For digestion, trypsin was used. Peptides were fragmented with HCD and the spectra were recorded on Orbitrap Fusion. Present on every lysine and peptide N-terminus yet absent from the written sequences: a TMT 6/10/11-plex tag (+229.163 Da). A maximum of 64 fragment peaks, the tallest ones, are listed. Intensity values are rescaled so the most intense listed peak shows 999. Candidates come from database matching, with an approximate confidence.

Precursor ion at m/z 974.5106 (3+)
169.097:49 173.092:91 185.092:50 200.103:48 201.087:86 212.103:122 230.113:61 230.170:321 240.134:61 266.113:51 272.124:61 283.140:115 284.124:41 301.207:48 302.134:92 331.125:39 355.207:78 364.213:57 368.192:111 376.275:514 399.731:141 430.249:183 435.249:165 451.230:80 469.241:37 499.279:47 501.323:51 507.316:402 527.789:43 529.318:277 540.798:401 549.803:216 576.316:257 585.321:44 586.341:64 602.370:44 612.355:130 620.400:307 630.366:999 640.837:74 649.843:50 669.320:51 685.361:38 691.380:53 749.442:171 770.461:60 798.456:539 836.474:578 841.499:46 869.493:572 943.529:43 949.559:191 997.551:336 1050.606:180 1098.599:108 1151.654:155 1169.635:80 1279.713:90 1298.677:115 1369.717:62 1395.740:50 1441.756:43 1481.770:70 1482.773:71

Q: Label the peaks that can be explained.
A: {"169.097": "int PA", "173.092": "int TA", "200.103": "int AQ", "201.087": "int AE", "212.103": "int QT-H2O", "230.113": "int QT", "230.170": "cleaved tag", "240.134": "int PAA", "272.124": "int AEA", "284.124": "int TAE-H2O", "301.207": "b1+", "302.134": "int TAE", "331.125": "int ASDG", "368.192": "int PAAQ", "376.275": "y1+", "430.249": "b2+", "469.241": "int PAAQT", "501.323": "a3+", "507.316": "y2+", "529.318": "b3+", "602.370": "a4+", "612.355": "b4-H2O+", "620.400": "y3+", "630.366": "b4+", "749.442": "y4+", "770.461": "a6+", "798.456": "b6+", "836.474": "y5+", "841.499": "a7+", "869.493": "b7+", "949.559": "y6+", "997.551": "b8+", "1050.606": "y7+", "1098.599": "b9+", "1151.654": "y8+", "1169.635": "b10+", "1279.713": "y10+", "1298.677": "b11+", "1369.717": "b12+", "1481.770": "y12+", "1482.773": "y12+ isotope"}

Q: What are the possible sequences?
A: AEVTPAAQTAEAASDGATTISELMK - 99%

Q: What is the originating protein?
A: Probable glutamine--tRNA ligase (GlnRS, Q9Y105), residues 205 to 229.

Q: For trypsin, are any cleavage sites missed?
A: No, none.

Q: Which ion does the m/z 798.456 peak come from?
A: Peak m/z 798.456 -> b6+: the first 6 residues (AEVTPA), charge 1+.